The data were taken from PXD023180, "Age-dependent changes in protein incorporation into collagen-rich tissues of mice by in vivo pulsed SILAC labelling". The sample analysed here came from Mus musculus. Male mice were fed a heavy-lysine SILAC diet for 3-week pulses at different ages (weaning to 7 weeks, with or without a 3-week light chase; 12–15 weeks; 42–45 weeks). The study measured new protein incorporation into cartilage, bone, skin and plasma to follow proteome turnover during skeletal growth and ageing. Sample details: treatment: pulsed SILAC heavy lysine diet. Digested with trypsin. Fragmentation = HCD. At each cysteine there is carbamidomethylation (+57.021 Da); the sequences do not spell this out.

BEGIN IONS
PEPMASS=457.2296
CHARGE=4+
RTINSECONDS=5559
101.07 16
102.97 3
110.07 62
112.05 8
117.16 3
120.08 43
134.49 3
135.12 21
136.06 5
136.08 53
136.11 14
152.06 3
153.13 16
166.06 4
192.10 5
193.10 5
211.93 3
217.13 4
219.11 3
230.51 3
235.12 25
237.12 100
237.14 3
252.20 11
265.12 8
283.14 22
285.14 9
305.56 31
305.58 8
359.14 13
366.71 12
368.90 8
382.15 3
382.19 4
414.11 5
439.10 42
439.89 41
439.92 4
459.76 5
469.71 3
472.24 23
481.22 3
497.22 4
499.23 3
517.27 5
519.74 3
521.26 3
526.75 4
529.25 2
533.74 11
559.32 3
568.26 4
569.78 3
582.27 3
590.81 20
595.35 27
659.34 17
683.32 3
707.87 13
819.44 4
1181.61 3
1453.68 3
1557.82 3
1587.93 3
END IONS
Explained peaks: 237.12 is a2; 110.07 is imm(H); 136.08 is imm(Y); 120.08 is imm(F); 439.89 is y12^3; 595.35 is y6; 235.12 is PH internal; 472.24 is y13^3; 135.12 is y1-18; 590.81 is y11^2; 659.34 is y12^2; 101.07 is imm(Q); 153.13 is y1; 136.11 is y1-17; 707.87 is y13^2; 366.71 is y7^2; 252.20 is y2; 285.14 is HF internal; 265.12 is b2; 459.76 is y9^2; 517.27 is y10^2; 382.19 is FPH internal; 819.44 is y8; 497.22 is PHFD internal; 499.23 is HFDV internal; 683.32 is PHFDVS internal; 521.26 is y14^3; 529.25 is FPHF internal
Peptide call: TYFPHFDVSHGSAQVK[Label:13C(6)] 0.99
PTMs: a heavy SILAC label on K16 | Molecular formula: C78[13C]6H118N22O24 | Monoisotopic mass: 1824.8891 Da | Mass error: +0.1 ppm | Matched intensity: 71% | Backbone bonds with an ion: 11 of 15 | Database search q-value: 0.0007 | Observed mass: 1824.889 Da | Order taken from the database: T1-Y2, G11-Q14